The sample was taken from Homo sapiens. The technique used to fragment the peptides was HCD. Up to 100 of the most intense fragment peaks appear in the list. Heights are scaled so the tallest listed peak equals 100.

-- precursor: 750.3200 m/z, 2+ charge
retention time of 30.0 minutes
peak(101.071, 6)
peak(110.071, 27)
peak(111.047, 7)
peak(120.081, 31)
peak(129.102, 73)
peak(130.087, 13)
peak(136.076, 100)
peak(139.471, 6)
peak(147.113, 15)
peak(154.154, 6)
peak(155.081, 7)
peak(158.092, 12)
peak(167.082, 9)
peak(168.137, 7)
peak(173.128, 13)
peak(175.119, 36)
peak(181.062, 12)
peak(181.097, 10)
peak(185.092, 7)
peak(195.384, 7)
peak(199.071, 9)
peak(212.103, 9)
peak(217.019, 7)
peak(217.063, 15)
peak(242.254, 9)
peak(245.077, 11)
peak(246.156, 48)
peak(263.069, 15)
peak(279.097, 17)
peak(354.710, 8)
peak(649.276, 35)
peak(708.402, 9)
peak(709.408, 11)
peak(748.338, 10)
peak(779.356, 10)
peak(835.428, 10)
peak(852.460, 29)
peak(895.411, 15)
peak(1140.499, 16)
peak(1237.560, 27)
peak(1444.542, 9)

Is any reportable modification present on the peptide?
Yes. To report: oxidation on M1 and carbamidomethylation on C10.

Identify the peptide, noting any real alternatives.
M[Oxidation]DPSGTFVQC[Carbamidomethyl]DAR
How sure: 99%

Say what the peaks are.
101.071 imm. Q | 120.081 imm. F | 158.092 y1-NH3 | 175.119 y1 | 199.071 b2-CH4SO | 246.156 y2 | 263.069 b2 | 649.276 y5 | 748.338 y6 | 895.411 y7 | 1140.499 y10 | 1237.560 y11

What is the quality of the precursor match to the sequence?
That is an error of +4.9 ppm, since the calculated m/z is 750.3163.

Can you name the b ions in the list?
b2.

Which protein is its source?
Proteasome subunit alpha type-5 (PSMA5, P28066), residues 156 to 168.

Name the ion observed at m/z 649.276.
Identity of m/z 649.276: y5 - the last 5 residues (QCDAR), charge 1+.